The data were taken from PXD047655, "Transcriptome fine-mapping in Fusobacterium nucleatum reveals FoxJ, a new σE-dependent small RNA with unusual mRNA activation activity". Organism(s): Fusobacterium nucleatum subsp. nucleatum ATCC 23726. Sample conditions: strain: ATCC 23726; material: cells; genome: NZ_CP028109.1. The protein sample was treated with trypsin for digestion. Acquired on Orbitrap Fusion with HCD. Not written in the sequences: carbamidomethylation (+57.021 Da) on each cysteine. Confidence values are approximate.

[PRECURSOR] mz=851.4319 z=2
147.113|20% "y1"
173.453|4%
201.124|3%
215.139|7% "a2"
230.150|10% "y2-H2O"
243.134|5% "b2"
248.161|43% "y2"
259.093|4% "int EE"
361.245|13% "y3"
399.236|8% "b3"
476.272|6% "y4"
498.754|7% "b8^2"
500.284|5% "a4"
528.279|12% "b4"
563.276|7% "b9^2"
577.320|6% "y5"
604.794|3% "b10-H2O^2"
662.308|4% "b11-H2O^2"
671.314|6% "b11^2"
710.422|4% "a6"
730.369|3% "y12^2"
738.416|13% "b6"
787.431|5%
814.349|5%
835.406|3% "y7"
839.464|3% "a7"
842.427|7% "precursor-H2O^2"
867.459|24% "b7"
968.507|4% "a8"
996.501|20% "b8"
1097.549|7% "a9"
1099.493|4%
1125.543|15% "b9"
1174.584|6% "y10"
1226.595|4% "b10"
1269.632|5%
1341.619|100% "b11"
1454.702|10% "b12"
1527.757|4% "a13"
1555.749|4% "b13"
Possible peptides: {"IEREPLEEETDITK": "99%"}
Modifications: none | Monoisotopic mass: 1700.8469 Da | Share of listed intensity explained: 94% | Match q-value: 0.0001 | Neutral mass: 1700.849 Da | Order not shown by the fragments: I1-E2, P5-L6